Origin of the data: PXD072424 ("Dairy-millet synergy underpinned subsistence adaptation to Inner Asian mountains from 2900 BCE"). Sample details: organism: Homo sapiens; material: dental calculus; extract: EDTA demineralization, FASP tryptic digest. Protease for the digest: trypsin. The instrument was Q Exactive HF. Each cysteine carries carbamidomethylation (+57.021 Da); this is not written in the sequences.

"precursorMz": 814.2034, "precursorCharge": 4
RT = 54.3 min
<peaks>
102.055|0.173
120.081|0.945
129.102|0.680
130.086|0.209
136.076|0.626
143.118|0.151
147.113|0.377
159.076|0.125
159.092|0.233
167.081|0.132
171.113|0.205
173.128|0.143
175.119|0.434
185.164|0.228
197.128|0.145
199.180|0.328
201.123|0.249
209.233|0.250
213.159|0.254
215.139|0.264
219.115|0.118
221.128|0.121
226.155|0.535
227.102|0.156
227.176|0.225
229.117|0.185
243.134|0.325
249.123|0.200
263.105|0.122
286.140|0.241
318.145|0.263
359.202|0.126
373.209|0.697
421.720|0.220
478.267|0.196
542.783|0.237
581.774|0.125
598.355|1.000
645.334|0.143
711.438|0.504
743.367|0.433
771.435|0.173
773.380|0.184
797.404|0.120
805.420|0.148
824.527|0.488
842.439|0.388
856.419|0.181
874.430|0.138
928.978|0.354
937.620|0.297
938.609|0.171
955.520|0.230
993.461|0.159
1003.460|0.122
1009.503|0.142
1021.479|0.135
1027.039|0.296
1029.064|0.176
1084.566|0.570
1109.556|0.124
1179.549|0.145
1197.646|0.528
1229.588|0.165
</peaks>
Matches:
1. RVAEGTQ[Deamidated]VLELPFKGDDITM[Oxidation]VLILPKPEK | 80%
Precursor neutral mass: 3252.784 Da
Assignments: 102.055 [immonium E], 120.081 [b2-NH3 2+], 129.102 [y1-H2O], 130.086 [y1-NH3], 143.118 [VA-CO internal], 147.113 [y1], 159.076 [GT internal], 171.113 [VA internal], 185.164 [VL-CO internal], 197.128 [IT-H2O internal], 199.180 [LI-CO internal], 201.123 [Q[Deamidated]V-CO internal], 213.159 [VL internal], 215.139 [IT internal], 226.155 [PK internal], 227.102 [PE internal], 227.176 [LI internal], 229.117 [Q[Deamidated]V internal], 243.134 [LE internal], 373.209 [y3], 421.720 [b8 2+], 478.267 [b9 2+], 542.783 [b10 2+], 598.355 [y5], 711.438 [y6], 743.367 [b7], 805.420 [b15-NH3 2+], 824.527 [y7], 842.439 [b8], 928.978 [b17 2+], 937.620 [y8], 955.520 [b9], 1027.039 [b19-H2O 2+], 1029.064 [y18 2+], 1084.566 [b10], 1109.556 [b20 2+], 1197.646 [b11]